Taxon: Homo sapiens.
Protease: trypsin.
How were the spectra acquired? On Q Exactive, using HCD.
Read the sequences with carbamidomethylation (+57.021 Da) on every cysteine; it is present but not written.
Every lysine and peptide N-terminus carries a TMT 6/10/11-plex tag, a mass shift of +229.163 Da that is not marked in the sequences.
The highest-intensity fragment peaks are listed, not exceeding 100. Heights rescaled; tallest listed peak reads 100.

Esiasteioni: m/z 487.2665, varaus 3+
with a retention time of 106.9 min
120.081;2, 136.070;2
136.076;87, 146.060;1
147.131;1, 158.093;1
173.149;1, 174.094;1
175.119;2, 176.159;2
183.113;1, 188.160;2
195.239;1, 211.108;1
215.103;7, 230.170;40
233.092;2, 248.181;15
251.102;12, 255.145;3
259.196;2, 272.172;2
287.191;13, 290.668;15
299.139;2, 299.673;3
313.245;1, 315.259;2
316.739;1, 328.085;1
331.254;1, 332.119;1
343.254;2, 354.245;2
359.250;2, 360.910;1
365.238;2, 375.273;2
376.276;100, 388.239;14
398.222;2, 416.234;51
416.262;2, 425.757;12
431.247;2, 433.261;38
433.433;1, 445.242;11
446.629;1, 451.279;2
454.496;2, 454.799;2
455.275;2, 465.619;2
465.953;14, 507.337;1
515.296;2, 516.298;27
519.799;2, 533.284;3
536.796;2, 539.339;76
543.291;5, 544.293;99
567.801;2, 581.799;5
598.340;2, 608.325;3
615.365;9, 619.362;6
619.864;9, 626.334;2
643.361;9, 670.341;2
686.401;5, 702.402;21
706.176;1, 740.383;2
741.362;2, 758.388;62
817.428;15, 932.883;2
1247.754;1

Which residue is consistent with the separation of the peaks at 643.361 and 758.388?
The two peaks differ by 115.027; this matches aspartate (D), residue mass 115.027.

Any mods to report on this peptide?
Negative.

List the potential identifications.
GLDQDYYK [0.99]

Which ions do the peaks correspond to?
m/z 376.276: y1
m/z 539.339: y2
m/z 702.402: y3
m/z 817.428: y4
m/z 287.191: b1
m/z 643.361: b4
m/z 758.388: b5
m/z 359.250: y1-NH3
m/z 626.334: b4-NH3
m/z 740.383: b5-H2O
m/z 741.362: b5-NH3
m/z 259.196: a1
m/z 615.365: a4
m/z 136.076: immonium Y
m/z 230.170: whole tag

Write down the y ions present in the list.
y1, y2, y3 and y4.

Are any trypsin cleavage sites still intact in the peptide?
No missed cleavages.

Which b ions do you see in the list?
b1, b4 and b5.